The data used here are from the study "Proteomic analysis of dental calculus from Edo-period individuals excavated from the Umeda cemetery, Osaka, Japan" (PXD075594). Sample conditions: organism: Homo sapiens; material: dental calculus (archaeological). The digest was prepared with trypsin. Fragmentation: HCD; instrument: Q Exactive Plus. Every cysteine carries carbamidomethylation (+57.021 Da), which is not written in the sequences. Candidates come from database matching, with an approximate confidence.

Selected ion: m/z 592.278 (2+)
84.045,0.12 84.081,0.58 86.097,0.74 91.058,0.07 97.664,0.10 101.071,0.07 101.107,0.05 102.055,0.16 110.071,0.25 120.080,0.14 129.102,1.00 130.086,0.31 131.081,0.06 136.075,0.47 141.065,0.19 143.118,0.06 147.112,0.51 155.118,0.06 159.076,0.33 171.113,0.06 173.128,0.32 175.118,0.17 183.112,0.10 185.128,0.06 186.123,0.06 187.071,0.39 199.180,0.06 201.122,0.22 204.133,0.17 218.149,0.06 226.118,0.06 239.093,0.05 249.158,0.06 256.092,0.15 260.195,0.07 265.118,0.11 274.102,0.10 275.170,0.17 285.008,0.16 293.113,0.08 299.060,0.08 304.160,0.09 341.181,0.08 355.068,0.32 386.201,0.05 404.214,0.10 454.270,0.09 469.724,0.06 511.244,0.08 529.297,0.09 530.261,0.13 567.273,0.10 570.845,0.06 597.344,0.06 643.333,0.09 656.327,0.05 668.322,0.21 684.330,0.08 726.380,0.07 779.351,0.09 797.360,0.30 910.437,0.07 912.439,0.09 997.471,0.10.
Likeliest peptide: GESLETYEAGK, 99%
Mods: none; Monoisotopic mass: 1182.5404 Da; Matched intensity: 68%; Bond coverage: 9 of 10; Specificity: one end was not made by the enzyme
Ion assignments: y1 147.11, y2 204.13, y3 275.17, y4 404.21, y5 567.27, y6 668.32, y7 797.36, y9 997.47, b2 187.07, b3 274.10, y1-H2O 129.10, y1-NH3 130.09, y2-H2O 186.12, y4-H2O 386.20, y7-H2O 779.35, b3-H2O 256.09, a2 159.08, internal SL-CO 173.13, internal SL-H2O 183.11, internal SL 201.12, internal TY 265.12, internal YE 293.11, immonium E-H2O 84.05, immonium K-NH3 84.08, immonium L/I 86.10, immonium K 101.11, immonium E 102.06, immonium Y 136.08